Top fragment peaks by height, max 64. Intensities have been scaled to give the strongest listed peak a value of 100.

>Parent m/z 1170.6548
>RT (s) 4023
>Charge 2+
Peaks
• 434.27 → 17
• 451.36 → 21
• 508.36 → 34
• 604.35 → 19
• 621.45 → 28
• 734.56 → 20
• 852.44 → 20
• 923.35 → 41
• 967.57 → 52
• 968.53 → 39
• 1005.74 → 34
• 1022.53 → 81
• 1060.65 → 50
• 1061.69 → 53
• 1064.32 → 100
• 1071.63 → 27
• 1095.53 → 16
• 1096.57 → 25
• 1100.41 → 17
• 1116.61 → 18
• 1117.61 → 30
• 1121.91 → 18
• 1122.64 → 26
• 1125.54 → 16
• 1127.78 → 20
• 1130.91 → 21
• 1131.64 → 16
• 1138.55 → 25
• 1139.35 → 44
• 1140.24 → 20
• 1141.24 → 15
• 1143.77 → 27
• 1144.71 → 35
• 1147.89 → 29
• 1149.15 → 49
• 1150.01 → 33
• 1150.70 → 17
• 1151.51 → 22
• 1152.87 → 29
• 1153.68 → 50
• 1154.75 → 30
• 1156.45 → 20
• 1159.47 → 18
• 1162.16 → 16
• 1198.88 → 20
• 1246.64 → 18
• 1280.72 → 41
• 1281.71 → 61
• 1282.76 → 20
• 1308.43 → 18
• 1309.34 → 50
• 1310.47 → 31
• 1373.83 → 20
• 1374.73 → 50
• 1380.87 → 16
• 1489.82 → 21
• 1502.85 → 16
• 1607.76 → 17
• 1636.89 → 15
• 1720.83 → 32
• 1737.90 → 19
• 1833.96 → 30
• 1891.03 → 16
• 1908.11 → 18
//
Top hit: (tmtpro)-EAVTFDQANPTQILGK(tmtpro)
ID confidence: 98%
Mods: a TMTpro tag on the N-terminus and a TMTpro tag on K16 | Precursor mass error: -1.3 ppm | Intensity explained: 20% | Bonds covered: 10 of 15 | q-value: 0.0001 | From protein: Phospholipase A-2-activating protein (PLAA, Q9Y263) | Protein's organism: Homo sapiens | Observed mass: 2339.295 Da | Stretches of unproven order: A2-V3, T4-F5, A8-N9, P10-Q12
Peak annotations:
b1 434.27
y1 451.36
y2 508.36
b3 604.35
y3 621.45
y4 734.56
b5 852.44
b6 967.57
b6 iso1 968.53
y7 1060.65
b7 1095.53
b9 1280.72
y10 1373.83

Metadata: The sample is from Homo sapiens. Sample details: strain: HEK293T; material: cultured cells; extract: AHA-labelled newly synthesized proteins, streptavidin enrichment. Digestion: trypsin. Setup: Orbitrap Fusion Lumos, CID. Fragment tolerance: 0.5 m/z.